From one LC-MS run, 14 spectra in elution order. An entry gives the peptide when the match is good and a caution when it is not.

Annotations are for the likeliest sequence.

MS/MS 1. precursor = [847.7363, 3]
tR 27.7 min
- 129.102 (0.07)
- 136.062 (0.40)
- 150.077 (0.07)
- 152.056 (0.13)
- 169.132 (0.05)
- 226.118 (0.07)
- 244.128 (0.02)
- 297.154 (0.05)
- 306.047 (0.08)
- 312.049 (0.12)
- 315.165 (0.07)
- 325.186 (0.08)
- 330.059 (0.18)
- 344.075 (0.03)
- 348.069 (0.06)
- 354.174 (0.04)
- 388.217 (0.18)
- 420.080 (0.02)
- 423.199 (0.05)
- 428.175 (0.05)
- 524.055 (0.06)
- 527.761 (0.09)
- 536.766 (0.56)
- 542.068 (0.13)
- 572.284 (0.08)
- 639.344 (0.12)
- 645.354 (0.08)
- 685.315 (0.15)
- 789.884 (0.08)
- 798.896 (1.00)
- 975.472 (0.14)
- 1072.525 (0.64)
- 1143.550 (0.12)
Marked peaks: 388.217 [y4+]; 645.354 [y6+ +EK]; 975.472 [y10+]; 1072.525 [y11+ +P]; 536.766 [y11++]; 1143.550 [y12+ +A]; 572.284 [y12++]; 244.128 [b2+ +DK]; 315.165 [b3+ +A]; 639.344 [b6+ +PVQ]; 129.102 [y1-H2O+]; 527.761 [y11-H2O++]; 226.118 [b2-H2O+]; 297.154 [b3-H2O+]; 325.186 [internal PVQ]; 354.174 [internal QPQ]; 428.175 [internal PGGTD]
First choice: DKAPVQPQQS(ph)PAAAPGGTDEKPSGK (very likely, 90%)
Calculated monoisotopic mass: 2540.1908 Da; Precursor error: -1.5 ppm; Explained intensity: 49%; Cleavages seen: 8 of 24; Measured neutral mass: 2540.187 Da

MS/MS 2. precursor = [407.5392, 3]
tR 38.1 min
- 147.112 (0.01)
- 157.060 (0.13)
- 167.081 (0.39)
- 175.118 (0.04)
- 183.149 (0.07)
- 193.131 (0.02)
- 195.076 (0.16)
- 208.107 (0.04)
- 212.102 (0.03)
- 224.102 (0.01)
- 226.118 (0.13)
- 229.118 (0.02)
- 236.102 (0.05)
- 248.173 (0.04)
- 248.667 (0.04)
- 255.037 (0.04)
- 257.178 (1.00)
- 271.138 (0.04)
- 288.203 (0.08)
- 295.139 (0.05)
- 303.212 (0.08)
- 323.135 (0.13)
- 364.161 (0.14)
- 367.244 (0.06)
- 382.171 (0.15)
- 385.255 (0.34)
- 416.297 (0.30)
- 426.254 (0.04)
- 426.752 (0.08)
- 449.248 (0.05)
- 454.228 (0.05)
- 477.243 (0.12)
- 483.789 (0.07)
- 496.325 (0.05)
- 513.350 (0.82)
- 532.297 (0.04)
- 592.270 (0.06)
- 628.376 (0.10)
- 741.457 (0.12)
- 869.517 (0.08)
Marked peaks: 147.112 [y1+ +K]; 303.212 [y2+ +R]; 416.297 [y3+ +L]; 513.350 [y4+ +P]; 257.178 [y4++]; 628.376 [y5+ +D]; 741.457 [y6+ +L]; 869.517 [y7+ +Q]; 483.789 [y8++ +P]; 255.037 [b2+ +S(ph)S]; 496.325 [y4-NH3+]; 248.667 [y4-NH3++]; 426.254 [y7-H2O++]; 426.752 [y7-NH3++]; 157.060 [b2-H3PO4+]; 382.171 [b4-H3PO4+]; 226.118 [internal PQ]; 229.118 [internal LD]; 367.244 [internal PLR]; 454.228 [internal PQLD]
First choice: S(ph)SPQLDPLRK (toss-up, 50%); alternatively SS(ph)PQLDPLRK (toss-up, 45%)
Measured neutral mass: 1219.596 Da

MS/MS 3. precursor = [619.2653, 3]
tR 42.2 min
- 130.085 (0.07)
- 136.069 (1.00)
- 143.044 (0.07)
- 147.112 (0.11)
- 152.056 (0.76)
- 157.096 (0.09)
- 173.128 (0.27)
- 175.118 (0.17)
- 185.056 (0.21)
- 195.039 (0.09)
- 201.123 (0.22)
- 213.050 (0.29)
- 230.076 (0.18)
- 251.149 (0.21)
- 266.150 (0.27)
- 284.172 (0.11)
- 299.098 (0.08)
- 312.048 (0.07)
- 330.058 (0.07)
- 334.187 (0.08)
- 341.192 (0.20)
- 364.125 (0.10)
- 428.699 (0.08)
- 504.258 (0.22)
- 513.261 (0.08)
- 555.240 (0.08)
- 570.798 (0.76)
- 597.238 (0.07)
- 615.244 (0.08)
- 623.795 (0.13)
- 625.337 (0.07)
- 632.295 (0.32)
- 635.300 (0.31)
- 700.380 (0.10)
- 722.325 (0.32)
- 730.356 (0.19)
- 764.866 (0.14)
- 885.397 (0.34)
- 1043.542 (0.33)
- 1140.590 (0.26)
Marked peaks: 147.112 [y1+ +K]; 284.172 [y2+ +H]; 341.192 [y3+ +G]; 504.258 [y4+ +Y]; 635.300 [y5+ +M]; 722.325 [y6+ +S]; 885.397 [y7+ +Y]; 632.295 [y10++ +HLQ]; 730.356 [y12++ +PV]; 230.076 [b2+ +DN]; 130.085 [y1-NH3+]; 623.795 [y10-NH3++]; 764.866 [y13-H3PO4++]; 213.050 [b2-NH3+]; 299.098 [b3-H3PO4+]; 334.187 [internal PVH]; 364.125 [internal S(ph)PV]
First choice: DNS(ph)PVHLQYSMYGHK (near certain, 99%)
Calculated monoisotopic mass: 1854.7760 Da; Precursor error: -1.1 ppm; Explained intensity: 37%; Cleavages seen: 10 of 14; Measured neutral mass: 1854.774 Da

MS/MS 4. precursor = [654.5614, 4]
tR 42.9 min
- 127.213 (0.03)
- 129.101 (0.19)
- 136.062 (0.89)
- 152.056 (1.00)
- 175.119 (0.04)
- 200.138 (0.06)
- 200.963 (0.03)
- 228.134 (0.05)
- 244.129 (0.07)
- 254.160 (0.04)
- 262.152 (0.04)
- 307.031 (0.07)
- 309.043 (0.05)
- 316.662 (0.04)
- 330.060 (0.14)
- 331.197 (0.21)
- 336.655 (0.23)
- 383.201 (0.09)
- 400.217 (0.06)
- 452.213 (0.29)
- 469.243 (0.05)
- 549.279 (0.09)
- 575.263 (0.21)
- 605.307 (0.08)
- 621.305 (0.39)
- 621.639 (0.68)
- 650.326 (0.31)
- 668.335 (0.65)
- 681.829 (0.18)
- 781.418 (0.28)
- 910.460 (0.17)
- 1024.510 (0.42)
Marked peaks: 331.197 [y3+ +PSK]; 254.160 [b2+ +RP]; 383.201 [b3+ +E]; 668.335 [b6+ +PST]; 781.418 [b7+ +L]; 910.460 [b8+ +E]; 1024.510 [b9+ +N]; 129.101 [y1-H2O+]; 400.217 [y4-H3PO4+]; 244.129 [y5-H3PO4++]; 549.279 [b5-H2O+]; 650.326 [b6-H2O+]
First choice: RPEPSTLENITDDKYATVSS(ph)PSK (likely, 80%); alternatively RPEPSTLENITDDKYATVS(ph)SPSK (long shot, 5%)
Measured neutral mass: 2614.216 Da

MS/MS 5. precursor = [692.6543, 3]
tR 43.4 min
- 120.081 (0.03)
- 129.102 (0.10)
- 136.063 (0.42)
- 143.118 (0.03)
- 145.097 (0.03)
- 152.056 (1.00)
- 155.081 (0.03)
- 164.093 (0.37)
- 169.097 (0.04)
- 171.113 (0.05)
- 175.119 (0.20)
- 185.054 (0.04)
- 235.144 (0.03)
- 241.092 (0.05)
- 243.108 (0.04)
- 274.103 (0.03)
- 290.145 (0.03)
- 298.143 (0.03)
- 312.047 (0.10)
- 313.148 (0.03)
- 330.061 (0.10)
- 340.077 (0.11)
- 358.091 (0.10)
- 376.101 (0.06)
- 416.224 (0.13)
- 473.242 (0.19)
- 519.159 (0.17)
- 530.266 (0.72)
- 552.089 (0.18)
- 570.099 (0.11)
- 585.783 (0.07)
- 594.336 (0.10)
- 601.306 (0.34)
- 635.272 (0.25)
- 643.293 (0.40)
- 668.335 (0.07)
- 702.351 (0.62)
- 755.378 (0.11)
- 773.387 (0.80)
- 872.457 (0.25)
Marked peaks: 175.119 [y1+ +R]; 416.224 [y4+ +PGS]; 473.242 [y5+ +G]; 530.266 [y6+ +G]; 601.306 [y7+ +A]; 702.351 [y8+ +T]; 773.387 [y9+ +A]; 872.457 [y10+ +V]; 755.378 [y9-H2O+]; 241.092 [b3-H3PO4+]; 519.159 [b5-H2O+]; 143.118 [internal LG-CO]; 155.081 [internal GP]; 169.097 [internal PA]; 171.113 [internal LG]; 243.108 [internal GGGA]; 313.148 [internal PAGS]
First choice: NGS(ph)PTPAGSLGGGAVATAGGPGSR (likely, 65%); alternatively NGSPT(ph)PAGSLGGGAVATAGGPGSR (long shot, 15%); alternatively NGSPTPAGS(ph)LGGGAVATAGGPGSR (long shot, 5%)
Measured neutral mass: 2074.941 Da

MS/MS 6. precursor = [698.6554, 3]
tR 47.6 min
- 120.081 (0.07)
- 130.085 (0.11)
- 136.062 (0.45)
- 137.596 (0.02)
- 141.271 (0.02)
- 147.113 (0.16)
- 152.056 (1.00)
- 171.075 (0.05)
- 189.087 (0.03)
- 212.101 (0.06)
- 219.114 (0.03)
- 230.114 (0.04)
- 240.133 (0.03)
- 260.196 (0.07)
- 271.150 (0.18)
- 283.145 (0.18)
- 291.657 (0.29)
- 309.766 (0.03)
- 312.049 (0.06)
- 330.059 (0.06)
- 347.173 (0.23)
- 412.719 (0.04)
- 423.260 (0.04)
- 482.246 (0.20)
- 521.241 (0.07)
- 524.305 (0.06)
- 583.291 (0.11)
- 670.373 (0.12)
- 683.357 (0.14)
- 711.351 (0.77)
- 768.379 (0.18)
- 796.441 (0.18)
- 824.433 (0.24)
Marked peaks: 147.113 [y1+ +K]; 260.196 [y2+ +I]; 423.260 [y3+ +Y]; 524.305 [y4+ +T]; 768.379 [y6+ +DE]; 271.150 [b2+ +RN]; 482.246 [b4+ +PN]; 583.291 [b5+ +T]; 711.351 [b6+ +Q]; 824.433 [b7+ +L]; 412.719 [b7++]; 130.085 [y1-NH3+]; 283.145 [b5-H2O++]; 347.173 [b6-H2O++]; 683.357 [a6+]; 796.441 [a7+]; 171.075 [internal ST-H2O]; 189.087 [internal ST]; 212.101 [internal NP]; 230.114 [internal TQ]; 120.081 [immonium F]
First choice: RNPNTQLSTS(ph)FDETYIK (toss-up, 40%); alternatively RNPNTQLS(ph)TSFDETYIK (long shot, 30%); alternatively RNPNTQLST(ph)SFDETYIK (long shot, 25%)
Measured neutral mass: 2092.944 Da

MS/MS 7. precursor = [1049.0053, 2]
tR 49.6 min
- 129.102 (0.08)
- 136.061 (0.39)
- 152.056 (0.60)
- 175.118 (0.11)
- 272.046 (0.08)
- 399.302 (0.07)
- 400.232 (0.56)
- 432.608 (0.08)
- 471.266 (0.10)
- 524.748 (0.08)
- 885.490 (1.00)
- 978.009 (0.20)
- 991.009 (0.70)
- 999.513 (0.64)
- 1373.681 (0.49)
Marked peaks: 175.118 [y1+ +R]; 400.232 [y4+ +PGA]; 471.266 [y5+ +A]; 885.490 [y9+]; 1373.681 [y14+]
First choice: KTS(ph)LDVSNSAEPGFLAPGAR (toss-up, 45%); alternatively KT(ph)SLDVSNSAEPGFLAPGAR (toss-up, 40%)
Measured neutral mass: 2095.996 Da

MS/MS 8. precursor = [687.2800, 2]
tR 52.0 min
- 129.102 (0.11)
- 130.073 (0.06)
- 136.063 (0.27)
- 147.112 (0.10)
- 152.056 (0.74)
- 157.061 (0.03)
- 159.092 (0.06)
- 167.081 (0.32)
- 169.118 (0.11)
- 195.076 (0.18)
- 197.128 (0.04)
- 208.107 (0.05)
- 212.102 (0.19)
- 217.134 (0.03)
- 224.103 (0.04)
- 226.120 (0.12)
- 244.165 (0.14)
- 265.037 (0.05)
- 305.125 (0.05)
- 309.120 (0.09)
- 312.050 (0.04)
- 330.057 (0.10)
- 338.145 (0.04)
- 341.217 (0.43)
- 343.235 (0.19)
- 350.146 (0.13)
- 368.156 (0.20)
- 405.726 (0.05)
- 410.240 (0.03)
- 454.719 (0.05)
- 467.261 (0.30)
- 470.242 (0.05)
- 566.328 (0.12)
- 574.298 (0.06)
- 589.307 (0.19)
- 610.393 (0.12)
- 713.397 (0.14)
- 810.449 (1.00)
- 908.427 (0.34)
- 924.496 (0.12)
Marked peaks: 147.112 [y1+ +K]; 244.165 [y2+ +P]; 341.217 [y3+ +P]; 908.427 [y8+]; 454.719 [y8++]; 129.102 [y1-H2O+]; 410.240 [y4-H3PO4+]; 467.261 [y5-H3PO4+]; 566.328 [y6-H3PO4+]; 713.397 [y7-H3PO4+]; 810.449 [y8-H3PO4+]; 405.726 [y8-H3PO4++]; 924.496 [y9-H3PO4+]; 157.061 [b2-H3PO4+]; 368.156 [b4-H3PO4+]; 212.102 [internal PN]
First choice: SS(ph)PNPFVGS(ph)PPK (very likely, 85%); alternatively S(ph)SPNPFVGS(ph)PPK (long shot, 10%)
Calculated monoisotopic mass: 1372.5465 Da; Precursor error: -0.8 ppm; Explained intensity: 52%; Cleavages seen: 4 of 11; Measured neutral mass: 1372.545 Da

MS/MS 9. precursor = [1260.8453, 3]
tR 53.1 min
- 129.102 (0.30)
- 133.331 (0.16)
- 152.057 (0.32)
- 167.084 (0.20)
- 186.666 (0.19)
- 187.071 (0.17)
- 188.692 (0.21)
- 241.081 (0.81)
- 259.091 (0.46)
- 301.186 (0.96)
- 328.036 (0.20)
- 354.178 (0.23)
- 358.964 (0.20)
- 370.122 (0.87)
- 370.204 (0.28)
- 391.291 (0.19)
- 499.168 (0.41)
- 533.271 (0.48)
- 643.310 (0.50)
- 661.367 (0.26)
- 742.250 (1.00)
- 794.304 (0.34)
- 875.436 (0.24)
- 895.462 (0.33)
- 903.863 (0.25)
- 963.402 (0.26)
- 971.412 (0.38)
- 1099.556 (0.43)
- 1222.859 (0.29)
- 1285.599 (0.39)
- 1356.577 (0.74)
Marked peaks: 301.186 [y3+ +PGK]; 241.081 [b2+ +(pyro)-QE]; 370.122 [b3+ +E]; 499.168 [b4+ +E]; 742.250 [b6+ +QD]; 129.102 [y1-H2O+]; 370.204 [y4-H3PO4+]; 533.271 [y5-H3PO4+]; 661.367 [y6-H3PO4+]; 895.462 [y8-H3PO4+]; 1099.556 [y10-H3PO4+]; 643.310 [y12-H3PO4++]; 187.071 [internal GE]; 259.091 [internal EE]
First choice: (pyro)-QEEEQDLDGEKGPSSEGPEEEDGEGFSFKYS(ph)PGK (very likely, 90%)
Calculated monoisotopic mass: 3779.5160 Da; Precursor error: -0.5 ppm; Explained intensity: 60%; Cleavages seen: 5 of 33; Measured neutral mass: 3779.514 Da

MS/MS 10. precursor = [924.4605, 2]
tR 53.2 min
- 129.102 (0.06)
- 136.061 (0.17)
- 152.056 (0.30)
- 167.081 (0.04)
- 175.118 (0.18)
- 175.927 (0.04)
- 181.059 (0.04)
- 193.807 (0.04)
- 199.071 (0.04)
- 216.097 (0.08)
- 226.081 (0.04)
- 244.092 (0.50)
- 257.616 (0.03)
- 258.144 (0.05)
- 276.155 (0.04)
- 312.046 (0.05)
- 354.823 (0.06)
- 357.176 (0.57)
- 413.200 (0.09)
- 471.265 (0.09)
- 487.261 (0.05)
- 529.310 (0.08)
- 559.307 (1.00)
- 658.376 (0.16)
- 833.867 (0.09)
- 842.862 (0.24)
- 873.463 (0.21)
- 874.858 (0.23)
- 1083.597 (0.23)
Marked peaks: 276.155 [y2+ +EK]; 559.307 [y5+ +PSV]; 658.376 [y6+ +V]; 873.463 [y8+ +SQ]; 1083.597 [y10+ +PI]; 244.092 [b2+ +NE]; 357.176 [b3+ +I]; 129.102 [y1-H2O+]; 258.144 [y2-H2O+]; 226.081 [b2-H2O+]; 216.097 [a2+]; 413.200 [internal PSVE]
First choice: NEIIQS(ph)PISQVPSVEK (very likely, 90%)
Calculated monoisotopic mass: 1846.9078 Da; Precursor error: -0.7 ppm; Explained intensity: 63%; Cleavages seen: 7 of 15; Measured neutral mass: 1846.906 Da

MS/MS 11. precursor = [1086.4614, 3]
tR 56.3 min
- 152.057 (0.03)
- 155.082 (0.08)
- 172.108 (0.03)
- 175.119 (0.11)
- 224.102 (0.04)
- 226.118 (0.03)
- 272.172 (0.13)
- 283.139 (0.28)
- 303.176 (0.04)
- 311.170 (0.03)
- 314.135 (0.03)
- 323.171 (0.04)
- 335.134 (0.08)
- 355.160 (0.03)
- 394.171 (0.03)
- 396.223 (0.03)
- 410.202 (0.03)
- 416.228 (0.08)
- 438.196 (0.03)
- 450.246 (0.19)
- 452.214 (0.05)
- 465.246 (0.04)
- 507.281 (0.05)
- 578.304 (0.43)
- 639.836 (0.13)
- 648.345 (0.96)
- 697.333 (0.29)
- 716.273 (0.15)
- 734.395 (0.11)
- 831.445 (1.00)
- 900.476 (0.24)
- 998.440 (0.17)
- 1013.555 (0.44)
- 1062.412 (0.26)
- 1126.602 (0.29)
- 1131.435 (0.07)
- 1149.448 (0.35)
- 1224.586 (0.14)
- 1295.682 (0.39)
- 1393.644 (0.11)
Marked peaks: 175.119 [y1+ +R]; 303.176 [y2+ +Q]; 450.246 [y3+ +F]; 578.304 [y4+ +Q]; 734.395 [y6+ +GV]; 831.445 [y7+ +P]; 416.228 [y7++]; 998.440 [y8+ +S(ph)]; 1393.644 [y12+]; 697.333 [y12++]; 438.196 [b4+]; 1062.412 [b9+]; 1149.448 [b10+ +S]; 900.476 [y8-H3PO4+]; 1013.555 [y9-H3PO4+]; 507.281 [y9-H3PO4++]; 1295.682 [y12-H3PO4+]; 648.345 [y12-H3PO4++]; 1131.435 [b10-H2O+]; 410.202 [a4+]; 155.082 [internal PG]; 226.118 [internal PQ]; 283.139 [internal PGQ]; 314.135 [internal PTD]; 323.171 [internal PPQ]; 355.160 [internal PQE]; 396.223 [internal PGQL]; 452.214 [internal PPQE]
First choice: DPPQEC(cam)STFSPTDSGEEPGQLS(ph)PGVQFQR (very likely, 90%)
Calculated monoisotopic mass: 3256.3656 Da; Precursor error: -1.0 ppm; Explained intensity: 84%; Cleavages seen: 11 of 28; Measured neutral mass: 3256.362 Da

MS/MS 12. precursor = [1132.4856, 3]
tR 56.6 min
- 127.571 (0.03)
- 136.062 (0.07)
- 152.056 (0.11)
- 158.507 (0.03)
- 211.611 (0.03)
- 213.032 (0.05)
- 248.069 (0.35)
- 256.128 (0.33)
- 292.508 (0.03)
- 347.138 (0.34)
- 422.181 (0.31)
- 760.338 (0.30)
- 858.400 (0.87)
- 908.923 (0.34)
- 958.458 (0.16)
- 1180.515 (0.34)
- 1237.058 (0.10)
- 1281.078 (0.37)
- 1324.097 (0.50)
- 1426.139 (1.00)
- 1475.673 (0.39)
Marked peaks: 422.181 [y3+ +SC(cam)R]; 760.338 [y14++]; 858.400 [y16++ +PV]; 908.923 [y17++ +T]; 958.458 [y18++ +V]; 248.069 [b2+ +SC(cam)]; 347.138 [b3+ +V]; 1281.078 [y24-H3PO4++]; 256.128 [internal PGT]
First choice: SC(cam)VVGFSSLS(ph)SC(cam)EVTPVGSPRPGTSGWDSC(cam)R (long shot, 35%); alternatively SC(cam)VVGFSSLSS(ph)C(cam)EVTPVGSPRPGTSGWDSC(cam)R (long shot, 30%); alternatively SC(cam)VVGFSS(ph)LSSC(cam)EVTPVGSPRPGTSGWDSC(cam)R (long shot, 20%)
Measured neutral mass: 3394.435 Da

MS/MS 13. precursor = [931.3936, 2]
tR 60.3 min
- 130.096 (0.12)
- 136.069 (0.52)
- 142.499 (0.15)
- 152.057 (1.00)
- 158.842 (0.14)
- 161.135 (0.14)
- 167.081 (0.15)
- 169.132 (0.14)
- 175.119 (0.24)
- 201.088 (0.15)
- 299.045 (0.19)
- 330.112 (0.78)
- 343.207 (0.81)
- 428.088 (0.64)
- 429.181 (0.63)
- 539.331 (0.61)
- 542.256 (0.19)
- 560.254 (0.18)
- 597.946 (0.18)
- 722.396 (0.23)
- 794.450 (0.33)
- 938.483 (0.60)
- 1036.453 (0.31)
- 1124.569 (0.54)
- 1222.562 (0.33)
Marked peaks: 175.119 [y1+ +R]; 343.207 [y3+ +PA]; 539.331 [y5+ +PV]; 1036.453 [y10+]; 1222.562 [y12+ +SV]; 299.045 [b2+ +S(ph)M]; 428.088 [b3+ +E]; 722.396 [y8-H3PO4+]; 938.483 [y10-H3PO4+]; 1124.569 [y12-H3PO4+]; 330.112 [b3-H3PO4+]; 429.181 [b4-H3PO4+]; 542.256 [b5-H3PO4+]
First choice: S(ph)MEVLSVTDGGS(ph)PVPAR (near certain, 98%)
Calculated monoisotopic mass: 1860.7730 Da; Precursor error: -0.2 ppm; Explained intensity: 66%; Cleavages seen: 7 of 16; Measured neutral mass: 1860.773 Da

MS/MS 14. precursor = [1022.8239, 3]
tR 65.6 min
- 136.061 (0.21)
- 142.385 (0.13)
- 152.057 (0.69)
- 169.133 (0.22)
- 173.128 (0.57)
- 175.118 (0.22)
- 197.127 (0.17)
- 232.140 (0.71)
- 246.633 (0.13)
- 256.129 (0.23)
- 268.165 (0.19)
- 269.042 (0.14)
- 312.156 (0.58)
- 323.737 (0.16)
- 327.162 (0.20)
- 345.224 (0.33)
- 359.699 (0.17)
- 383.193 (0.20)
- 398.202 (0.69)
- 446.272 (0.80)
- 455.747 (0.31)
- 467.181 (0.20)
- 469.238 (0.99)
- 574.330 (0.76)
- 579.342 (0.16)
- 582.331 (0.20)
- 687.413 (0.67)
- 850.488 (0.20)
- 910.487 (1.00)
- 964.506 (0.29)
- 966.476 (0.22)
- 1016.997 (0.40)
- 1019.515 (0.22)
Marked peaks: 175.118 [y1+ +R]; 232.140 [y2+ +G]; 345.224 [y3+ +L]; 446.272 [y4+ +T]; 574.330 [y5+ +Q]; 687.413 [y6+ +I]; 312.156 [b3-NH3+]; 173.128 [a2+]; 169.133 [internal PV-CO]; 197.127 [internal PV]; 268.165 [internal PVA]; 383.193 [internal PDGL]
First choice: TVQPVAMGPDGLPVDASSVS(ph)NNYIQTLGR (toss-up, 40%); alternatively TVQPVAMGPDGLPVDASS(ph)VSNNYIQTLGR (long shot, 20%); alternatively TVQPVAMGPDGLPVDAS(ph)SVSNNYIQTLGR (long shot, 15%); alternatively T(ph)VQPVAMGPDGLPVDASSVSNNYIQTLGR (long shot, 10%)
Measured neutral mass: 3065.450 Da

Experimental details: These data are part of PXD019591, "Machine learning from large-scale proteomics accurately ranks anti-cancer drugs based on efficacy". The sample material stems from Homo sapiens. Sample details: material: cancer cell line. The digest was prepared with trypsin. Acquired on Q Exactive Plus.